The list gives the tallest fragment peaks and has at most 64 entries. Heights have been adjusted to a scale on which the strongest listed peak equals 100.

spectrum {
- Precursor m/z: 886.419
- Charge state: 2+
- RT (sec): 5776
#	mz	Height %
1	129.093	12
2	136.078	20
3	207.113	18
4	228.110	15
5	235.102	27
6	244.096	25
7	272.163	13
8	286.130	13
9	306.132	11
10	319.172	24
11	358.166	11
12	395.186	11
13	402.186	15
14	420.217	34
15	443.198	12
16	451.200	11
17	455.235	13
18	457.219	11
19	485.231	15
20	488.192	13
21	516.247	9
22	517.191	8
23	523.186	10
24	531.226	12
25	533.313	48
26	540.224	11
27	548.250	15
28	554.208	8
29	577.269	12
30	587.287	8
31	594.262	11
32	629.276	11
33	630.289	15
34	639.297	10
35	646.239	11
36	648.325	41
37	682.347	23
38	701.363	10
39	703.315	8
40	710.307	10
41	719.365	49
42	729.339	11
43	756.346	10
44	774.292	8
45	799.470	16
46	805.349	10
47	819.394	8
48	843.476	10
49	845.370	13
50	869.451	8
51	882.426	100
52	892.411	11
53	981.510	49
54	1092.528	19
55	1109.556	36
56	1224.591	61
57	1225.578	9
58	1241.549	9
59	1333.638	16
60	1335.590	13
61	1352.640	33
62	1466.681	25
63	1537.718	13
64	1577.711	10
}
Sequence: AYANQDQVYADLTSGR - 99%
PTMs: none | Molecular formula: C75H114N22O28 | Monoisotopic mass: 1770.8173 Da | Bonds covered: 12 of 15 | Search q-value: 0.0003 | Residues the ladder does not order: A1-Y2, S14-R16
Assignments: immonium Y (136.078); a2 (207.113); y3 (319.172); y4 (420.217); b5-NH3 (531.226); y5 (533.313); b5 (548.250); b6-NH3 (646.239); y6 (648.325); y7-H2O (701.363); y7 (719.365); b7-NH3 (774.292); y8 (882.426); y9 (981.510); y10-NH3 (1092.528); y10 (1109.556); y11 (1224.591); b12-NH3 (1335.590); y12 (1352.640); y13 (1466.681); y14 (1537.718)

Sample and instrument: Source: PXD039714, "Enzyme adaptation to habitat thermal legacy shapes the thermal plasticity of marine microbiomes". Conditions of this sample: organism: marine sediment microbial community; material: marine sediment proteome. Protease used: trypsin. Tandem mass spectra were obtained on TripleTOF 5600.